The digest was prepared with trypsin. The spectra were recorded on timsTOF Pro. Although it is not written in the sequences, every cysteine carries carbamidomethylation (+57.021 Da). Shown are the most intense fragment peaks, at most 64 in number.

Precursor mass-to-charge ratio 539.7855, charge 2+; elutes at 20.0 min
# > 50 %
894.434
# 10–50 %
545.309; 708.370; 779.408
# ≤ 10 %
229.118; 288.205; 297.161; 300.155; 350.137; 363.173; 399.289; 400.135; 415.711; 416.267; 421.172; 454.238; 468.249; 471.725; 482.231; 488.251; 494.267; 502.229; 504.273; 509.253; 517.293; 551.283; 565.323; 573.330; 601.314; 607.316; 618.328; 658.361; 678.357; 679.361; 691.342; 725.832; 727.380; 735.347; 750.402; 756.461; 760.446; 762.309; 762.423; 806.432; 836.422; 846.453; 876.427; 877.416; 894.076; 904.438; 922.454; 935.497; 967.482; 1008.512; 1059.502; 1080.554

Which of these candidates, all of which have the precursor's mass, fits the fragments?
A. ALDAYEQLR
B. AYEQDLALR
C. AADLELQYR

Answer A: ALDAYEQLR. Count the b and y ions that match: 8 for A, 2 for B and 2 for C.

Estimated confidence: secure, 99%
Peaks accounted for: y2 288.205, y3 416.267, y4 545.309, y5 708.370, y6 779.408, y7 894.434, b3 300.155, b8 904.438, y5-NH3 691.342, y7-H2O 876.427, y7-NH3 877.416, int LD 229.118, int DAY 350.137, int YEQ 421.172